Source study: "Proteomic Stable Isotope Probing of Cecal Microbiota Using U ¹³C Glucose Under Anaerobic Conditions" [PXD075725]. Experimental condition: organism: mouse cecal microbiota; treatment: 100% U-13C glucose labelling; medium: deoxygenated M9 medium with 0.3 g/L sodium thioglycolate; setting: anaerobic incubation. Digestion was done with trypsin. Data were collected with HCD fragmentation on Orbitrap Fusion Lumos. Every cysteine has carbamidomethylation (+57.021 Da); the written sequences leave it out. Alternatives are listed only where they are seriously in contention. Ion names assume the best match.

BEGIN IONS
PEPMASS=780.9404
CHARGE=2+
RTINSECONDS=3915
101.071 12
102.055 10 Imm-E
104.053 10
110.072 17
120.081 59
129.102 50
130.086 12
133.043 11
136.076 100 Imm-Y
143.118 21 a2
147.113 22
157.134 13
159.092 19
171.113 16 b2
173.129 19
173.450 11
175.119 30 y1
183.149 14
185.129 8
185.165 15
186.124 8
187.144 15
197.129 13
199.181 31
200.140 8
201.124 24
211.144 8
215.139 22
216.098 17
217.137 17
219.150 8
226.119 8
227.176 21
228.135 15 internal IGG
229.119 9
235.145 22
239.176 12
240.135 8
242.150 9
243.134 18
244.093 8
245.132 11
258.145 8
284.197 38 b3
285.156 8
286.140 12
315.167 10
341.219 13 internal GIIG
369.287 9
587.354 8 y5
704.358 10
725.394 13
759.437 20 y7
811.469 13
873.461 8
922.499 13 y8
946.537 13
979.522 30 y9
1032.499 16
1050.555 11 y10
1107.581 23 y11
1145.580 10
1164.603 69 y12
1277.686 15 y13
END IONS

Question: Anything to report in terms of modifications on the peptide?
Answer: No modification to report.

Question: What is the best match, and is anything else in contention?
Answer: IGIIGGAGYTAGELLR [secure]